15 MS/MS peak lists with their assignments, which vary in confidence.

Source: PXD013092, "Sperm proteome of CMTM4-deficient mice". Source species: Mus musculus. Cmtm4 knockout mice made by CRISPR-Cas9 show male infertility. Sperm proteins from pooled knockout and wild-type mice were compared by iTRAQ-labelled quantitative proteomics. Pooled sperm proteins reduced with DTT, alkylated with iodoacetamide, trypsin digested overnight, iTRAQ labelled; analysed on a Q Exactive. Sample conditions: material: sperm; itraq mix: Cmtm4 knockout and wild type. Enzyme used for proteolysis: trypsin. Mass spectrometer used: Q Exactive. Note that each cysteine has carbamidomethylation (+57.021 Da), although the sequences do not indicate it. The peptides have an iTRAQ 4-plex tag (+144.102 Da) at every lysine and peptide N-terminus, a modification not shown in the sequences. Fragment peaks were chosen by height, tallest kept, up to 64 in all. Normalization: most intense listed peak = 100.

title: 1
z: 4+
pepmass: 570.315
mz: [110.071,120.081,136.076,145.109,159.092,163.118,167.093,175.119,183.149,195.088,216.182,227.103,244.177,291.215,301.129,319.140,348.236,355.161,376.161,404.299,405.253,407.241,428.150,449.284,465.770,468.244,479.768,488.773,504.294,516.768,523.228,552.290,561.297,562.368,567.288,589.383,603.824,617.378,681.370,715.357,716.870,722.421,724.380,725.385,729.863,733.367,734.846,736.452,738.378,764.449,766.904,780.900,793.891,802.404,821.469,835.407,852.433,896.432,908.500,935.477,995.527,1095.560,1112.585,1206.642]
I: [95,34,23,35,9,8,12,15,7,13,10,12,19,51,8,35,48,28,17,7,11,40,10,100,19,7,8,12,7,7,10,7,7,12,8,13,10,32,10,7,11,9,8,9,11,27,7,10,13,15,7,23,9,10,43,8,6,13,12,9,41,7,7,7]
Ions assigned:
* 110.071 = immonium H
* 120.081 = immonium F
* 136.076 = immonium Y
* 145.109 = intact tag
* 291.215 = y(1)
* 348.236 = y(2)
* 355.161 = int. PEQ
* 449.284 = y(3)
* 468.244 = int. PEQL
* 562.368 = y(4)
* 567.288 = b(4)
* 724.380 = b(5)
* 729.863 = b(11)-NH3(2+)
* 738.378 = b(11)(2+)
* 793.891 = b(12)-NH3(2+)
* 802.404 = b(12)(2+)
* 835.407 = b(6)-NH3
* 852.433 = b(6)
* 1095.560 = b(8)-NH3
* 1112.585 = b(8)
Likeliest peptide: TGTYR[Deamidated]QLFHPEQLITGK (0.55) / TGTYRQ[Deamidated]LFHPEQLITGK (0.30)
Observed mass: 2277.231 Da

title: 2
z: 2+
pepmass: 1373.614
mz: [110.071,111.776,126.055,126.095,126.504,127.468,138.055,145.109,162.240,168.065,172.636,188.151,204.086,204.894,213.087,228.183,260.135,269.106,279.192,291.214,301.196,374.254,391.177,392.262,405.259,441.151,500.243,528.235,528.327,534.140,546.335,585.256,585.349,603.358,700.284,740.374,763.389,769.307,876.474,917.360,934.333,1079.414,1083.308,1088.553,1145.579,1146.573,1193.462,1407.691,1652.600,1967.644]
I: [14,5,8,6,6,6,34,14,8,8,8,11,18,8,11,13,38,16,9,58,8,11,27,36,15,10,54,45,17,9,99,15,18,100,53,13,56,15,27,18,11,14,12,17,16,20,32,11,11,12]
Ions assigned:
* 110.071 = immonium H
* 145.109 = intact tag
* 213.087 = int. PD
* 260.135 = b(1)
* 269.106 = int. MH
* 291.214 = y(1)
* 374.254 = y(2)-H2O
* 391.177 = b(2)
* 392.262 = y(2)
* 441.151 = int. MHGD
* 500.243 = a(3)
* 528.235 = b(3)
* 528.327 = y(4)-H2O
* 546.335 = y(4)
* 585.256 = b(4)
* 585.349 = y(5)-H2O
* 603.358 = y(5)
* 700.284 = b(5)
* 763.389 = y(6)
* 769.307 = b(6)-H2O
* 876.474 = y(7)
* 1079.414 = b(8)
* 1088.553 = y(9)
* 1145.579 = y(10)
* 1146.573 = y(10) isotope
* 1193.462 = b(9)
Likeliest peptide: DMHGDSEYNIM[Oxidation]FGPDICGPGTK selected as M+1 (0.99)
Theoretical neutral mass: 2744.2124 Da; Bond coverage: 15 of 21; Observed mass: 2745.213 Da (M+1 peak)

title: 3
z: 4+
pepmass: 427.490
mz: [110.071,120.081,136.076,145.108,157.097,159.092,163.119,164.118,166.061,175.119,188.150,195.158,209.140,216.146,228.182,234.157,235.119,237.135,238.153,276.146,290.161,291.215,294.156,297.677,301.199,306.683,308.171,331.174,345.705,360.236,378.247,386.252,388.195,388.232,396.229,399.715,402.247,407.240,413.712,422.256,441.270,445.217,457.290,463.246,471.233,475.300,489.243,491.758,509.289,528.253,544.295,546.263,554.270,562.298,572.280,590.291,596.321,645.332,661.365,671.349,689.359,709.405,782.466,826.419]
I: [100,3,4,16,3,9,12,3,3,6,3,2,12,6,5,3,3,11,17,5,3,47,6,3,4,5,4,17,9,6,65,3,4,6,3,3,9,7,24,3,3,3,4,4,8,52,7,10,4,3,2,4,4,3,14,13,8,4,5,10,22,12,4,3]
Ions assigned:
* 110.071 = immonium H
* 145.108 = intact tag
* 157.097 = int. VG
* 188.150 = a(1)
* 209.140 = int. VH-CO
* 216.146 = b(1)
* 235.119 = int. HP
* 237.135 = int. VH
* 238.153 = y(3)(2+)
* 291.215 = y(1)
* 294.156 = int. HVG
* 297.677 = y(4)-H2O(2+)
* 306.683 = y(4)(2+)
* 308.171 = int. GIH
* 331.174 = b(2)
* 360.236 = y(2)-H2O
* 378.247 = y(2)
* 388.195 = b(3)
* 407.240 = int. HVGI
* 413.712 = b(7)(2+)
* 441.270 = y(7)(2+)
* 457.290 = y(3)-H2O
* 463.246 = b(8)(2+)
* 471.233 = b(4)-H2O
* 475.300 = y(3)
* 489.243 = b(4)
* 491.758 = b(9)(2+)
* 562.298 = a(5)
* 572.280 = b(5)-H2O
* 590.291 = b(5)
* 661.365 = a(6)
* 671.349 = b(6)-H2O
* 689.359 = b(6)
* 782.466 = y(6)
* 826.419 = b(7)
Likeliest peptide: AN[Deamidated]GTTVHVGIHPSK (0.99)
Theoretical neutral mass: 1705.9355 Da; Bond coverage: 13 of 13; Observed mass: 1705.931 Da

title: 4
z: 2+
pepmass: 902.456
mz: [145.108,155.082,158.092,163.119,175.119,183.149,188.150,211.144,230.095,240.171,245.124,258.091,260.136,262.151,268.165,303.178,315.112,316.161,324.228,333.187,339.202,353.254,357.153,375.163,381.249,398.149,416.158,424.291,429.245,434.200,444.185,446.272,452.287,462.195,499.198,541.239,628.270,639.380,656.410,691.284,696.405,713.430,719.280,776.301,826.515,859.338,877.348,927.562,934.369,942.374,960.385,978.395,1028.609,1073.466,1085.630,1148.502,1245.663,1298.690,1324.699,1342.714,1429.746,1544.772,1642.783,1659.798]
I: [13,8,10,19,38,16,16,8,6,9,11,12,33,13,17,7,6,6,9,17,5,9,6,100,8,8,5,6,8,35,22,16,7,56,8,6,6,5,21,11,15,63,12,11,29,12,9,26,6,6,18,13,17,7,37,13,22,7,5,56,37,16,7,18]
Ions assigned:
* 145.108 = intact tag
* 155.082 = int. GP
* 158.092 = y(1)-NH3
* 175.119 = y(1)
* 183.149 = int. PI-CO
* 211.144 = int. PI
* 230.095 = int. PC-CO
* 245.124 = y(2)-NH3
* 258.091 = int. PC
* 260.136 = b(1)
* 262.151 = y(2)
* 268.165 = int. IGP
* 315.112 = int. PCG
* 316.161 = y(3)-NH3
* 324.228 = int. PIL
* 333.187 = y(3)
* 357.153 = b(2)-H2O
* 375.163 = b(2)
* 381.249 = int. IGPI
* 416.158 = int. PCGT
* 429.245 = y(4)-NH3
* 434.200 = a(3)
* 444.185 = b(3)-H2O
* 446.272 = y(4)
* 462.195 = b(3)
* 541.239 = b(4)-H2O
* 639.380 = y(6)-NH3
* 656.410 = y(6)
* 691.284 = a(5)
* 696.405 = y(7)-NH3
* 713.430 = y(7)
* 719.280 = b(5)
* 776.301 = b(6)
* 826.515 = y(8)
* 859.338 = b(7)-H2O
* 877.348 = b(7)
* 927.562 = y(9)
* 960.385 = b(8)-H2O
* 978.395 = b(8)
* 1028.609 = y(10)
* 1073.466 = b(9)-H2O
* 1085.630 = y(11)
* 1148.502 = b(10)
* 1245.663 = y(12)
* 1324.699 = y(13)-H2O
* 1342.714 = y(13)
* 1429.746 = y(14)
* 1544.772 = y(15)
Likeliest peptide: N[Deamidated]DSPCGTTIGPILASR (0.99)
Theoretical neutral mass: 1802.8954 Da; Bond coverage: 14 of 15; Observed mass: 1802.897 Da

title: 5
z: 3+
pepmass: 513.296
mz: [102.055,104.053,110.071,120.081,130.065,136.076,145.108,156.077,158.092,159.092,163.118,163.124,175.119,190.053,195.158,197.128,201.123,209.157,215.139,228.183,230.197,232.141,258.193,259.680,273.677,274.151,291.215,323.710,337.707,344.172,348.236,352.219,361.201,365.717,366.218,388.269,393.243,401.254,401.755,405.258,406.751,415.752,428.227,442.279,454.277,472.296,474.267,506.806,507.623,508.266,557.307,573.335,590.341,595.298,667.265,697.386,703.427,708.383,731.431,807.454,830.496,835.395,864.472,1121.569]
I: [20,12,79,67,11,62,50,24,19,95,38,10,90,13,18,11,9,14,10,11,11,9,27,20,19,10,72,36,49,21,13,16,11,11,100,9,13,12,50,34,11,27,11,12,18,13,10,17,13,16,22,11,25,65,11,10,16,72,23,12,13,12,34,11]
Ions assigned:
* 102.055 = immonium E
* 120.081 = immonium F
* 145.108 = intact tag
* 158.092 = y(1)-NH3
* 159.092 = immonium W
* 175.119 = y(1)
* 201.123 = int. LS
* 209.157 = b(1)(2+)
* 273.677 = b(2)(2+)
* 337.707 = b(3)(2+)
* 344.172 = y(2)-NH3
* 361.201 = y(2)
* 366.218 = b(4)(2+)
* 406.751 = b(5)-H2O(2+)
* 415.752 = b(5)(2+)
* 472.296 = b(6)(2+)
* 506.806 = b(7)-H2O(2+)
* 507.623 = precursor-NH3(3+)
* 508.266 = y(3)
* 595.298 = y(4)
* 708.383 = y(5)
* 731.431 = b(4)
* 807.454 = y(6)
* 830.496 = b(5)
* 864.472 = y(7)
* 1121.569 = y(9)
Likeliest peptide: KEQGVLSFWR (0.99)
Theoretical neutral mass: 1536.8656 Da; Bond coverage: 9 of 9; Observed mass: 1536.866 Da; Peptide ends: one end was not made by the enzyme

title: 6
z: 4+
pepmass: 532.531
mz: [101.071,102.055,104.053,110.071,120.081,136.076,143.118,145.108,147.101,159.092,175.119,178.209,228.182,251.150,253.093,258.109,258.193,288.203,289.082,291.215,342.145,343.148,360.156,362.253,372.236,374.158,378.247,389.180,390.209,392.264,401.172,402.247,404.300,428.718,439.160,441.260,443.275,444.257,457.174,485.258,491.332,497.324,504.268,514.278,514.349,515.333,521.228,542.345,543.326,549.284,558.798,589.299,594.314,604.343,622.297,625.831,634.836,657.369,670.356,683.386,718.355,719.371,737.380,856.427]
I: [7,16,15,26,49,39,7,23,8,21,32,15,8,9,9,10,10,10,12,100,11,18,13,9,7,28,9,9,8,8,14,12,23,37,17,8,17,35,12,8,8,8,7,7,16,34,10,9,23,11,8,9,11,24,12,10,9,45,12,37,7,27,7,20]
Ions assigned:
* 102.055 = immonium E
* 104.053 = immonium M
* 110.071 = immonium H
* 145.108 = intact tag
* 258.109 = int. AEG
* 291.215 = y(1)
* 392.264 = y(2)
* 428.718 = y(6)(2+)
* 444.257 = b(3)
* 485.258 = y(7)(2+)
* 515.333 = a(4)
* 543.326 = b(4)
* 604.343 = y(4)
* 625.831 = y(10)-H2O(2+)
* 634.836 = y(10)(2+)
* 657.369 = b(5)
* 670.356 = y(11)(2+)
* 719.371 = y(5)
* 856.427 = y(6)
Likeliest peptide: VEAVNMAEGIIHDT[Dehydrated]ETK (0.60) / VEAVNMAEGIIHDTE[Dehydrated]TK (0.20)
Observed mass: 2126.095 Da

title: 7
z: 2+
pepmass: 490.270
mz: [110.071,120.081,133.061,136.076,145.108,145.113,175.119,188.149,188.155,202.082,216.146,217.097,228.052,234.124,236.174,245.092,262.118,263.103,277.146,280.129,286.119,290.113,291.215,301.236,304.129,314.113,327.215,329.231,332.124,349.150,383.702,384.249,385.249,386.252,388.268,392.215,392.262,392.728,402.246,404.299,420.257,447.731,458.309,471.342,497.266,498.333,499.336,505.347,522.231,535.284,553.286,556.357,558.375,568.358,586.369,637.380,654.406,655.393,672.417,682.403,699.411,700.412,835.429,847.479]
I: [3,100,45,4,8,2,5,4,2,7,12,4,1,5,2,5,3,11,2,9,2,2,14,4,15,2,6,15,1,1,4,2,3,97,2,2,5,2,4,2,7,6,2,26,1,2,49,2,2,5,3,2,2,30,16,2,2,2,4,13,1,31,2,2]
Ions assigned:
* 120.081 = immonium F
* 133.061 = y(1)
* 145.108 = intact tag
* 188.149 = a(1)
* 202.082 = int. SN
* 216.146 = b(1)
* 262.118 = y(2)-H2O
* 263.103 = y(2)-NH3
* 280.129 = y(2)
* 301.236 = a(2)
* 329.231 = b(2)
* 349.150 = int. SNF
* 386.252 = b(3)
* 471.342 = a(4)
* 499.336 = b(4)
* 558.375 = a(5)
* 568.358 = b(5)-H2O
* 586.369 = b(5)
* 672.417 = a(6)
* 682.403 = b(6)-H2O
* 700.412 = b(6)
* 847.479 = b(7)
Likeliest peptide: ALGLSNFN (0.50) / ALGISNFN (0.50)
Observed mass: 978.525 Da

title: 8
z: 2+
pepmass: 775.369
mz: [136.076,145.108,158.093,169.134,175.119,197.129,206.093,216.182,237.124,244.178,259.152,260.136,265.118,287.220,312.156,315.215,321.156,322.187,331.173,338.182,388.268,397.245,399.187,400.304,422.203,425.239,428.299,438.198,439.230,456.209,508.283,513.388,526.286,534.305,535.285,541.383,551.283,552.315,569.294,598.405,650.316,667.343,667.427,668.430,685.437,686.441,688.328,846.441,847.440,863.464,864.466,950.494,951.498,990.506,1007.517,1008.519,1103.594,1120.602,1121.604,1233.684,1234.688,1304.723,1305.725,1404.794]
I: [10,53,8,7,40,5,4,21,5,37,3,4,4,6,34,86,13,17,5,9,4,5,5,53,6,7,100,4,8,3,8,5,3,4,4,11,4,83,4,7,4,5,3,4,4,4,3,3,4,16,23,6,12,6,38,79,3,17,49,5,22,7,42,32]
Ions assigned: no assignments
Likeliest peptide: no confident match
Observed mass: 1548.723 Da

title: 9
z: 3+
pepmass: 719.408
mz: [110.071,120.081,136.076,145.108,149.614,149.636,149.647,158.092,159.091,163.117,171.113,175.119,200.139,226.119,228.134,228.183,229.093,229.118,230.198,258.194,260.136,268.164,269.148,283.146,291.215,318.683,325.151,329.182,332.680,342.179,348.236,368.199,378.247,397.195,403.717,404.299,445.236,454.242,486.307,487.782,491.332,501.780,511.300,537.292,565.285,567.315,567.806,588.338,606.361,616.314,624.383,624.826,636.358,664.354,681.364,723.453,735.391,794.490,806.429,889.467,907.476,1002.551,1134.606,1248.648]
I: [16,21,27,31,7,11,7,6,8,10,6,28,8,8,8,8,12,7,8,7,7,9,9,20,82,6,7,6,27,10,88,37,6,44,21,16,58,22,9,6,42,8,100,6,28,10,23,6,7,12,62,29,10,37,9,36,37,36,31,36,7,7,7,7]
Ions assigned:
* 110.071 = immonium H
* 136.076 = immonium Y
* 145.108 = intact tag
* 171.113 = int. AV
* 200.139 = int. LN-CO
* 228.134 = int. LN
* 229.093 = int. NN
* 260.136 = b(1)
* 268.164 = int. PAV
* 283.146 = b(4)(2+)
* 291.215 = y(1)
* 329.182 = int. TLN
* 332.680 = b(5)(2+)
* 342.179 = int. LNN
* 348.236 = y(2)
* 368.199 = b(6)(2+)
* 397.195 = b(2)
* 403.717 = b(7)(2+)
* 445.236 = b(8)-H2O(2+)
* 454.242 = b(8)(2+)
* 501.780 = b(9)-H2O(2+)
* 511.300 = y(3)
* 537.292 = a(4)
* 565.285 = b(4)
* 567.806 = b(10)(2+)
* 616.314 = b(11)-NH3(2+)
* 624.383 = y(4)
* 624.826 = b(11)(2+)
* 636.358 = a(5)
* 664.354 = b(5)
* 681.364 = b(12)(2+)
* 723.453 = y(5)
* 735.391 = b(6)
* 794.490 = y(6)
* 806.429 = b(7)
* 889.467 = b(8)-H2O
* 907.476 = b(8)
* 1002.551 = b(9)-H2O
* 1134.606 = b(10)
* 1248.648 = b(11)
Likeliest peptide: DHPAVAATLNNLAVLYGK selected as M+1 (0.99)
Theoretical neutral mass: 2154.2041 Da; Bond coverage: 15 of 17; Observed mass: 2155.202 Da (M+1 peak)

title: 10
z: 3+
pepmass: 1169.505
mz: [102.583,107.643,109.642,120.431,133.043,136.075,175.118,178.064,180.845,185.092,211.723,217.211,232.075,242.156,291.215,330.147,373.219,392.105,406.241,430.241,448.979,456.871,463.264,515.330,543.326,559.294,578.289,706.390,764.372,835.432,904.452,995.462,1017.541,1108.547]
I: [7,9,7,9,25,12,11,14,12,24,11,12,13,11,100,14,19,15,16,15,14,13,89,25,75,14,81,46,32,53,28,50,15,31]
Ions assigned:
* 133.043 = immonium C(cam)
* 136.075 = immonium Y
* 185.092 = int. PS
* 232.075 = int. CA
* 291.215 = y(1)
* 373.219 = b(2)
* 392.105 = int. CAC
* 406.241 = y(2)
* 430.241 = b(3)
* 463.264 = y(3)
* 515.330 = a(4)
* 543.326 = b(4)
* 578.289 = y(4)
* 706.390 = b(5)
* 764.372 = y(5)
* 835.432 = b(6)
* 995.462 = b(7)
* 1108.547 = b(8)
Likeliest peptide: LDGLYECILCACCSTSCPSYWWN[Deamidated]GDK selected as M+2 (0.90)
Theoretical neutral mass: 3503.4844 Da; Bond coverage: 12 of 25; Observed mass: 3505.493 Da (M+2 peak)

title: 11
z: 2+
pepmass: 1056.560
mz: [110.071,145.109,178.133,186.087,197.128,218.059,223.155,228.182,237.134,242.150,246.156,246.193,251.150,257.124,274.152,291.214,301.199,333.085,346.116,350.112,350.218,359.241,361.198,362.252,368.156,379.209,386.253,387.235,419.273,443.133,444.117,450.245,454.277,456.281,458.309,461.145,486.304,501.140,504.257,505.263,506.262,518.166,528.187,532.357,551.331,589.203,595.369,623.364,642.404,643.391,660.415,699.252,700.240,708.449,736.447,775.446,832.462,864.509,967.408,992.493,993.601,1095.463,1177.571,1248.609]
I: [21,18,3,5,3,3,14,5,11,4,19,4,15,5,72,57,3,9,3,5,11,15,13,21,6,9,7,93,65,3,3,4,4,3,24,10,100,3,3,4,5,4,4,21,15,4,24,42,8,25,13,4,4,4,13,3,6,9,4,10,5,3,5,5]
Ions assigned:
* 110.071 = immonium H
* 145.109 = intact tag
* 186.087 = int. GQ
* 218.059 = int. CG
* 223.155 = int. HI-CO
* 237.134 = int. VH
* 242.150 = int. IQ
* 246.156 = a(1)
* 251.150 = int. HI
* 257.124 = int. QAG
* 274.152 = b(1)
* 291.214 = y(1)
* 333.085 = int. CGN[Deamidated]
* 346.116 = int. GQC
* 350.218 = int. IVH
* 359.241 = a(2)
* 362.252 = y(2)
* 379.209 = int. HIQ
* 387.235 = b(2)
* 419.273 = y(3)
* 450.245 = int. HIQA
* 458.309 = a(3)
* 461.145 = int. QCGN[Deamidated]
* 486.304 = b(3)
* 532.357 = y(4)
* 595.369 = a(4)
* 623.364 = b(4)
* 643.391 = y(5)-NH3
* 660.415 = y(5)
* 708.449 = a(5)
* 736.447 = b(5)
* 775.446 = y(6)
* 832.462 = y(7)
* 864.509 = b(6)
* 992.493 = y(8)
* 1177.571 = y(10)
* 1248.609 = y(11)
Likeliest peptide: EIVHIQAGQCGN[Deamidated]QIGAK (0.50) / EIVHLQAGQCGN[Deamidated]QIGAK (0.50)
Observed mass: 2111.105 Da

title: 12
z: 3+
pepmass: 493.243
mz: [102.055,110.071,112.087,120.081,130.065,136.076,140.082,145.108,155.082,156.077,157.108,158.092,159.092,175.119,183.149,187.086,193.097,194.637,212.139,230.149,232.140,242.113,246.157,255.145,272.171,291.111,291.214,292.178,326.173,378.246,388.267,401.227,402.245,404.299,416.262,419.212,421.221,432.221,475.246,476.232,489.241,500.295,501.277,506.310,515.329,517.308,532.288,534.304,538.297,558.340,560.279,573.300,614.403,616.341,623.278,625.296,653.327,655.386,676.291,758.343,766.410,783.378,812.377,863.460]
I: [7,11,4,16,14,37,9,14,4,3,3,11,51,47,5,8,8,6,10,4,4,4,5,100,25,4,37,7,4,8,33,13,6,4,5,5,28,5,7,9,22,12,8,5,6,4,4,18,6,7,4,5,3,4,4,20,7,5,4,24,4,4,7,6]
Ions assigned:
* 102.055 = immonium E
* 112.087 = immonium R-NH3
* 120.081 = immonium F
* 145.108 = intact tag
* 157.108 = y(1)-H2O
* 158.092 = y(1)-NH3
* 159.092 = immonium W
* 175.119 = y(1)
* 292.178 = b(1)
* 421.221 = b(2)
* 432.221 = y(3)
* 489.241 = y(4)
* 506.310 = a(3)
* 534.304 = b(3)
* 560.279 = y(5)
* 758.343 = y(7)
Likeliest peptide: FEIWDT[Dehydrated]AGQER (0.50) / FEIWD[Dehydrated]TAGQER (0.40)
Observed mass: 1476.707 Da

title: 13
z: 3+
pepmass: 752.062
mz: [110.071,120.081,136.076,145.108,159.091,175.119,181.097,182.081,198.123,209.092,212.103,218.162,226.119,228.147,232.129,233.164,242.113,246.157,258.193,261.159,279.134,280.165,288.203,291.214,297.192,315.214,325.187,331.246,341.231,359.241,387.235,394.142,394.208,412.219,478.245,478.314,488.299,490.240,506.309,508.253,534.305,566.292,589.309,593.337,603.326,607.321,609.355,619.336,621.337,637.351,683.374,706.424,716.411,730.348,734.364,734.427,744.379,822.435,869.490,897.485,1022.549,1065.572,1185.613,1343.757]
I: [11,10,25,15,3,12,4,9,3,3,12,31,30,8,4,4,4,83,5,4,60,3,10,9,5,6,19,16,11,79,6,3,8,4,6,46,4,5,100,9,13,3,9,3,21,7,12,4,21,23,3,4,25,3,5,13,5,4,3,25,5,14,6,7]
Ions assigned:
* 110.071 = immonium H
* 120.081 = immonium F
* 136.076 = immonium Y
* 145.108 = intact tag
* 175.119 = y(1)
* 412.219 = b(6)-H2O(2+)
* 478.245 = b(7)(2+)
* 490.240 = b(3)-H2O
* 508.253 = b(3)
* 589.309 = b(4)-H2O
* 607.321 = b(4)
* 744.379 = b(5)
* 822.435 = y(6)
* 1022.549 = y(8)
* 1185.613 = y(9)
Likeliest peptide: FESVHPNIYSIYELLER selected as M+1 (0.90)
Theoretical neutral mass: 2252.1599 Da; Bond coverage: 8 of 16; Observed mass: 2253.164 Da (M+1 peak)

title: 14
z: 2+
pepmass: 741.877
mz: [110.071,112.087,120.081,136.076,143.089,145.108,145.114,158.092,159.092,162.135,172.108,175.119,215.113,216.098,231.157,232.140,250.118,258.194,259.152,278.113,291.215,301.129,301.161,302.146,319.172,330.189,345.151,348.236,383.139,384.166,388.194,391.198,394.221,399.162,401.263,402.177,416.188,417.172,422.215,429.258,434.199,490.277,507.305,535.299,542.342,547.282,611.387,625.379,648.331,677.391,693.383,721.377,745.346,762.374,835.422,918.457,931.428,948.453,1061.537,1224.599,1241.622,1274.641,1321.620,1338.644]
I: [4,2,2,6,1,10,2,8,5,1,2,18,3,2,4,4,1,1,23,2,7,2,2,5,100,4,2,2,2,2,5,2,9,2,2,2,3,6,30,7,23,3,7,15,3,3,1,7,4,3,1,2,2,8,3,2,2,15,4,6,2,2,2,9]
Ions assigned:
* 112.087 = immonium R-NH3
* 136.076 = immonium Y
* 145.108 = intact tag
* 158.092 = y(1)-NH3
* 159.092 = immonium W
* 175.119 = y(1)
* 215.113 = y(2)-NH3
* 216.098 = int. NT
* 231.157 = a(1)
* 232.140 = y(2)
* 259.152 = b(1)
* 301.129 = int. WN
* 301.161 = y(3)-H2O
* 302.146 = y(3)-NH3
* 319.172 = y(3)
* 384.166 = int. WNT-H2O
* 394.221 = a(2)
* 402.177 = int. WNT
* 416.188 = y(4)-H2O
* 417.172 = y(4)-NH3
* 422.215 = b(2)
* 434.199 = y(4)
* 507.305 = a(3)
* 535.299 = b(3)
* 547.282 = y(5)
* 648.331 = y(6)
* 693.383 = a(4)
* 721.377 = b(4)
* 745.346 = y(7)-NH3
* 762.374 = y(7)
* 835.422 = b(5)
* 918.457 = b(6)-H2O
* 931.428 = y(8)-NH3
* 948.453 = y(8)
* 1061.537 = y(9)
* 1224.599 = y(10)
Likeliest peptide: NYIWNTLN[Deamidated]SGR (0.99)
Theoretical neutral mass: 1481.7385 Da; Bond coverage: 10 of 10; Observed mass: 1481.739 Da

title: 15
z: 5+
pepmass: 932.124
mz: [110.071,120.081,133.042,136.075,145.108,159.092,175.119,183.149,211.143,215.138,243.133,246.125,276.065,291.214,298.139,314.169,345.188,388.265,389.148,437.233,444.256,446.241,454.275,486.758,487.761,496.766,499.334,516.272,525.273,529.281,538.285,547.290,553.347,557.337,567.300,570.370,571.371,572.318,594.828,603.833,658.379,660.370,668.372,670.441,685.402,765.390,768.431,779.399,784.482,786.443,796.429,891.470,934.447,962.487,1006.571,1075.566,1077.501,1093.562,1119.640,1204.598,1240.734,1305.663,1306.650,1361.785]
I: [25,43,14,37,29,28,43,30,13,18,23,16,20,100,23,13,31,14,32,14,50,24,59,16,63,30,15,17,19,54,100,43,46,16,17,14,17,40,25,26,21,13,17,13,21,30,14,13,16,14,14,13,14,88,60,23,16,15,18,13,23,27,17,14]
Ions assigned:
* 133.042 = immonium C(cam)
* 136.075 = immonium Y
* 145.108 = intact tag
* 183.149 = int. LP-CO
* 211.143 = int. LP
* 215.138 = int. TL
* 243.133 = int. LE
* 276.065 = int. DC
* 291.214 = y(1)
* 314.169 = int. LEA
* 389.148 = int. LDC
* 437.233 = b(7)-H2O(2+)
* 446.241 = b(7)(2+)
* 454.275 = y(2)
* 487.761 = b(8)-H2O(2+)
* 496.766 = b(8)(2+)
* 538.285 = b(9)-H2O(2+)
* 547.290 = b(9)(2+)
* 553.347 = y(3)
* 572.318 = b(3)-NH3
* 594.828 = b(10)-H2O(2+)
* 603.833 = b(10)(2+)
* 658.379 = b(4)-H2O
* 660.370 = b(11)(2+)
* 668.372 = y(4)
* 779.399 = y(5)-NH3
* 796.429 = y(5)
* 891.470 = b(7)
* 1006.571 = y(7)
* 1075.566 = b(9)-H2O
* 1093.562 = b(9)
* 1119.640 = y(8)
Likeliest peptide: KDGSASGTTLLEALDCILPPTRPTDKPLRLPLQDVYK selected as M+1 (0.90)
Theoretical neutral mass: 4654.5855 Da; Bond coverage: 12 of 36; Observed mass: 4655.584 Da (M+1 peak)